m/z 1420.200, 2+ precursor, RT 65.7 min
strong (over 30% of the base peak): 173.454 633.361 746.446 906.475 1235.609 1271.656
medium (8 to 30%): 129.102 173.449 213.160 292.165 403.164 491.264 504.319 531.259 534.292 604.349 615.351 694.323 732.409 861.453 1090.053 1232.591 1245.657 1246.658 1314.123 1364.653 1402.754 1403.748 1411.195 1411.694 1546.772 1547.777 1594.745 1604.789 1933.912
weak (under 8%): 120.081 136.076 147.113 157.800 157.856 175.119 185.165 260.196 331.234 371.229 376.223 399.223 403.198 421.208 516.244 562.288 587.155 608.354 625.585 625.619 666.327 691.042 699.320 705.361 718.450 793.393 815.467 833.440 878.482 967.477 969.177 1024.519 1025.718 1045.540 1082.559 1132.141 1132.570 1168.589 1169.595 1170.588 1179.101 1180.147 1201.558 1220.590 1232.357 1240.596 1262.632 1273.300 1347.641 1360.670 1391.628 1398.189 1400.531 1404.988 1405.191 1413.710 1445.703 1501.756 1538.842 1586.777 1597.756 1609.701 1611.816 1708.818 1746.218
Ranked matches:
- VIYKEIC[Carbamidomethyl]PEITEEPNYEGALC[Carbamidomethyl]ALK (secure, 99%)
PTMs: carbamidomethylation on C7 and carbamidomethylation on C21 | Theoretical neutral mass: 2838.3820 Da | Bonds covered: 18 of 23 | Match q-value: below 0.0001 | Organism: Sulfurospirillum multivorans | Order not fixed by the main ion series: V1-I2, P8-E9, T11-E12, P14-N15, G18-A19
Annotation: {"147.113": "y1 +K", "260.196": "y2 +L", "331.234": "y3 +A", "491.264": "y4 +C[Carbamidomethyl]", "604.349": "y5 +L", "732.409": "y7 +GA", "861.453": "y8 +E", "1024.519": "y9 +Y", "1235.609": "y11 +PN", "1364.653": "y12 +E", "1594.745": "y14 +TE", "1933.912": "y17 +PEI", "1232.591": "y21²⁺", "1314.123": "y22²⁺ +Y", "213.160": "b2 +VI", "376.223": "b3 +Y", "504.319": "b4 +K", "633.361": "b5 +E", "746.446": "b6 +I", "906.475": "b7 +C[Carbamidomethyl]", "1132.570": "b9 +PE", "1245.657": "b10 +I", "1604.789": "b13 +TEE", "129.102": "y1-H2O", "615.351": "b5-H2O", "1586.777": "b13-H2O", "185.165": "a2", "718.450": "a6", "878.482": "a7", "1411.195": "parent-H2O²⁺", "1411.694": "parent-NH3²⁺", "292.165": "int YK", "371.229": "int KEI", "403.164": "int EIC[Carbamidomethyl]", "403.198": "int YKE-H2O", "421.208": "int YKE", "531.259": "int KEIC[Carbamidomethyl]", "534.292": "int IYKE", "699.320": "int PEITEE", "136.076": "imm(Y)", "1246.658": "b10 13C"}

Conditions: The study covers Sulfurospirillum multivorans and Sulfurospirillum cavolei NBRC 109482. Recorded for this sample: material: cells; extract: crude extract, short SDS gel cleanup. Enzyme: trypsin. MS instrument: Orbitrap Fusion | fragmentation: HCD.